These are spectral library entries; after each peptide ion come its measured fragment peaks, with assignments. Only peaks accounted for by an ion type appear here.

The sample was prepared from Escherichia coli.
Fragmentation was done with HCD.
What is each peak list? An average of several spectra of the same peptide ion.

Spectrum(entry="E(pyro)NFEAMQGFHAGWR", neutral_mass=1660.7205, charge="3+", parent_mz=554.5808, ions={120.081: (100, "F immonium"), 175.119: (20, "y1"), 201.087: (5, "internal-EA"), 209.056: (7, "b2-17"), 226.082: (9, "b2"), 249.124: (8, "internal-FE-28"), 260.106: (7, "internal-MQ"), 277.118: (14, "internal-FE"), 313.661: (16, "y5^2+"), 345.157: (10, "a3"), 356.123: (9, "b3-17"), 373.150: (16, "b3"), 415.706: (12, "y7^2+"), 418.219: (18, "y3"), 471.224: (34, "y8-17^2+"), 479.735: (9, "y8^2+"), 485.166: (5, "b4-17"), 489.256: (29, "y4"), 545.254: (18, "y9^2+"), 580.773: (20, "y10^2+"), 626.315: (24, "y5"), 636.287: (8, "y11-18^2+"), 773.384: (9, "y6"), 830.405: (36, "y7"), 941.437: (7, "y8-17"), 958.464: (14, "y8")})
Probability correct: 99%

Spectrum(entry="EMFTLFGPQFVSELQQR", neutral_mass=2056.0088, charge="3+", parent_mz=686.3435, ions={155.082: (6, "internal-GP"), 175.120: (13, "y1"), 187.145: (4, "internal-TL-28"), 197.129: (3, "internal-TL-18"), 199.072: (3, "internal-SE-18"), 215.139: (7, "internal-TL"), 217.082: (5, "internal-SE"), 221.129: (4, "internal-FT-28"), 226.119: (22, "internal-PQ"), 231.113: (9, "internal-FT-18"), 233.096: (16, "a2"), 242.150: (3, "internal-LQ"), 243.080: (3, "b2-18"), 243.134: (4, "internal-EL"), 249.124: (5, "internal-FT"), 261.091: (11, "b2"), 283.141: (12, "internal-GPQ"), 286.151: (5, "y2-17"), 303.178: (9, "y2"), 373.187: (5, "internal-PQF"), 390.149: (5, "b3-18"), 408.158: (3, "b3"), 414.209: (3, "y3-17"), 431.238: (15, "y3"), 491.195: (13, "b4-18"), 544.321: (26, "y4"), 604.280: (8, "b5-18"), 616.322: (6, "y10^2+"), 622.292: (4, "b5"), 673.364: (18, "y5"), 742.383: (4, "y6-18"), 743.372: (5, "y6-17"), 751.349: (4, "b6-18"), 760.395: (100, "y6"), 769.360: (3, "b6"), 808.370: (4, "b7-18"), 859.464: (38, "y7"), 1006.532: (34, "y8"), 1051.493: (3, "b9"), 1117.565: (4, "y9-17"), 1134.591: (5, "y9"), 1231.643: (4, "y10"), 1288.667: (5, "y11")})
Probability correct: 99%